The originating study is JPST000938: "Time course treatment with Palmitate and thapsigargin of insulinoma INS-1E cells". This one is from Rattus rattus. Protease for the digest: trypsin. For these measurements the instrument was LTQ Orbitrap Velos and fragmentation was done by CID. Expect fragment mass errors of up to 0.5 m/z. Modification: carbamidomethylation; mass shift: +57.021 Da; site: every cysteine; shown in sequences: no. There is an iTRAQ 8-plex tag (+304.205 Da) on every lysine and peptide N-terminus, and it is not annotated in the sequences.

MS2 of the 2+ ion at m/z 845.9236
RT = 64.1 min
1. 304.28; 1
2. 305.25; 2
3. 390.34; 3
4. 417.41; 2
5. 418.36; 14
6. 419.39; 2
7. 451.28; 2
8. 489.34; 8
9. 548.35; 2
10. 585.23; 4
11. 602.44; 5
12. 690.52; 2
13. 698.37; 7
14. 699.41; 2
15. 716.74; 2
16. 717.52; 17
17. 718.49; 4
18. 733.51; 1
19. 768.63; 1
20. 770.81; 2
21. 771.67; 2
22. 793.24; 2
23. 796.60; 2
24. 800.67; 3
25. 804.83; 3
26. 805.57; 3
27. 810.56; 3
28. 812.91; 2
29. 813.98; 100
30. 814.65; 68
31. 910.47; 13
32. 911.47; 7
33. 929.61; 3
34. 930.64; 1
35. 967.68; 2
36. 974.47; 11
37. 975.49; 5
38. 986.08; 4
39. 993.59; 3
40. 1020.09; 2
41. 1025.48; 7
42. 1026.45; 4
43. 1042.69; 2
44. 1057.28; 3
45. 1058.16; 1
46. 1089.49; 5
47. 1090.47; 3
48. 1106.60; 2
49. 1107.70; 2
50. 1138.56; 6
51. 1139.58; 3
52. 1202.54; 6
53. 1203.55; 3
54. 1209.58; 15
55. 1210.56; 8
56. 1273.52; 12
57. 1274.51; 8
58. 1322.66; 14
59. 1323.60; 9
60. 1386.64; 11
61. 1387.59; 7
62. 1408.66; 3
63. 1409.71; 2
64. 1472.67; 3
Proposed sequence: LALDM[+15.9949]EICSYR
Certainty: 99%
Mods: oxidation on M5 | Molecular formula: C65[13C]7H119N18[15N]O23S2 | Calculated monoisotopic mass: 1689.8373 Da | Error: -2.7 ppm | Cleavages seen: 6 of 10 | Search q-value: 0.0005 | Measured neutral mass: 1689.833 Da
Ion assignments: a1+ (390.34), b1+ (418.36), b1+ 13C (419.39), b2+ (489.34), y4+ (585.23), b3+ (602.44), y5+ (698.37), b4+ (717.52), b4+ 13C (718.49), y7+ (974.47), b6+ (993.59), y8+ (1089.49), y8+ 13C (1090.47), b7+ (1106.60), b7+ 13C (1107.70), y9+ (1202.54), y9+ 13C (1203.55), y10+ (1273.52), y10+ 13C (1274.51)